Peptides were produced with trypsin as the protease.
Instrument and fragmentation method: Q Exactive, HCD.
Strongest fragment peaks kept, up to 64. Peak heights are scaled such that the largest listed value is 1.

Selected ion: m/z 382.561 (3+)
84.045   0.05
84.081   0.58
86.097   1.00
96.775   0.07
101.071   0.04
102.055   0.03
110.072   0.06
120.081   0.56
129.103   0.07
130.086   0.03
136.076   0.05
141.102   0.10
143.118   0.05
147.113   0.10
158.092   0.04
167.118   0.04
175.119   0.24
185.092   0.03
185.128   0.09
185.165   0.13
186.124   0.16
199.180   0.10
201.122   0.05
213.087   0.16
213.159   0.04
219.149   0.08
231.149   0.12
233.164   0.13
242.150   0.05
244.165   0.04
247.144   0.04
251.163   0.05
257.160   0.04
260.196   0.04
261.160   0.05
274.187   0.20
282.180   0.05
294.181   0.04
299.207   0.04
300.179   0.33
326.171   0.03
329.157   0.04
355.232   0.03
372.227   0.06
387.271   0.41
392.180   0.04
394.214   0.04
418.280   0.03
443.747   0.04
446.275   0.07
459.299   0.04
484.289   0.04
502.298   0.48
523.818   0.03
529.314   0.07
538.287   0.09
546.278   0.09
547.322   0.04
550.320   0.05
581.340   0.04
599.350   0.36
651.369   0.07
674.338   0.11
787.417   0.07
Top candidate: [Carbamidomethyl]-KLFTPDLVR
Assignment confidence: 75%
Also possible: K[Carbamidomethyl]LFTPDLVR [15%]
What each peak is (best match): 84.081: immonium K-NH3, 86.097: immonium L/I, 120.081: immonium F, 141.102: b2-H2O++, 158.092: y1-NH3, 175.119: y1, 185.092: int(PD-CO), 185.165: int(LV-CO), 186.124: b1, 213.087: int(PD), 213.159: int(LV), 233.164: int(LF-CO), 257.160: y2-NH3, 261.160: int(LF), 274.187: y2, 282.180: b2-NH3, 299.207: b2, 300.179: y5++, 326.171: int(PDL), 387.271: y3, 418.280: a3, 446.275: b3, 484.289: y4-H2O, 502.298: y4, 529.314: b4-H2O, 547.322: b4, 581.340: y5-H2O, 599.350: y5